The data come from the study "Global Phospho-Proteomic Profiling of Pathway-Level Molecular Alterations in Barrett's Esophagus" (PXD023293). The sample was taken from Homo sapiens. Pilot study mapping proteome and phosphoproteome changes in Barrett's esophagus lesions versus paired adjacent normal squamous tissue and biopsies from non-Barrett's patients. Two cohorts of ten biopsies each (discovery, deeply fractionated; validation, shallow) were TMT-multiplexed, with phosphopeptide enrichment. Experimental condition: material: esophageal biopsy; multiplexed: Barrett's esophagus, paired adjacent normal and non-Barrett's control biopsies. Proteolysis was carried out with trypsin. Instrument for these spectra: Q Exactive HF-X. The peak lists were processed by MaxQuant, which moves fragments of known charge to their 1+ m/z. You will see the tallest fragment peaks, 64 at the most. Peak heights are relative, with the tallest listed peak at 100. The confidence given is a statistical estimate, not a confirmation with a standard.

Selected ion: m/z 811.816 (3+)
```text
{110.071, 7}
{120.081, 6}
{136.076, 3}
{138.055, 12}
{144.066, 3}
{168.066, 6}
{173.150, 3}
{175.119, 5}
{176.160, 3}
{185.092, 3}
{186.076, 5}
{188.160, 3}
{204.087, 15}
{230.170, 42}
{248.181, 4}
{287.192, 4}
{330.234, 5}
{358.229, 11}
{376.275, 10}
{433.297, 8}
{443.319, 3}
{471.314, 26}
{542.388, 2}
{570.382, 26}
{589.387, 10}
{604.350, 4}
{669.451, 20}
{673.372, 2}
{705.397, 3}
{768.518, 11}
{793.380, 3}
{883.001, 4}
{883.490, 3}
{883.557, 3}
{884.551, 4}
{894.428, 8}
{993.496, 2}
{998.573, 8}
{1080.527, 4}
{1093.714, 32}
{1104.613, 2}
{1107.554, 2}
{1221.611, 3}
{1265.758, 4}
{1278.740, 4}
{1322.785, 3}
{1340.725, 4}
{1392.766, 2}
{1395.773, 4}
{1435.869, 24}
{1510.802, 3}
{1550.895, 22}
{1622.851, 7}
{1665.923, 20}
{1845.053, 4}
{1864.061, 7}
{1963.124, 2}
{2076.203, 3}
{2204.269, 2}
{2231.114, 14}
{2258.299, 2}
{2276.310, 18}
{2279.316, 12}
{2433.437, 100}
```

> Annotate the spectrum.
376.275 y1 +K[+229.1629], 433.297 y2 +G, 589.387 y4 +GV, 1093.714 y6 +FK[+229.1629], 1265.758 y8 +GD, 1322.785 y9 +G, 1435.869 y10 +L, 1550.895 y11 +D, 1665.923 y12 +N[+0.9840], 883.001 y13^2 +V, 1864.061 y14 +V, 1963.124 y15 +V, 2076.203 y16 +L, 287.192 b1 +[+229.1629]-G, 358.229 b2 +A, 471.314 b3 +L, 570.382 b4 +V, 669.451 b5 +V, 768.518 b6 +V, 998.573 b8 +N[+0.9840]D, 1340.725 b12, 1845.053 b14 +FK[+229.1629], 330.234 a2, 443.319 a3, 542.388 a4, 2433.437 p, 120.081 Imm-F, 230.170 cleaved tag

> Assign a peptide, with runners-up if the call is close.
[+229.1629]-GALVVVN[+0.9840]DLGGDFK[+229.1629]GVGK[+229.1629]
Conf.: secure, 99%

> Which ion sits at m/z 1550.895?
The peak at m/z 1550.895 belongs to y11, i.e. the last 11 residues (DLGGDFKGVGK), charge 1+.

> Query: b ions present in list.
b1, b2, b3, b4, b5, b6, b8, b12 and b14.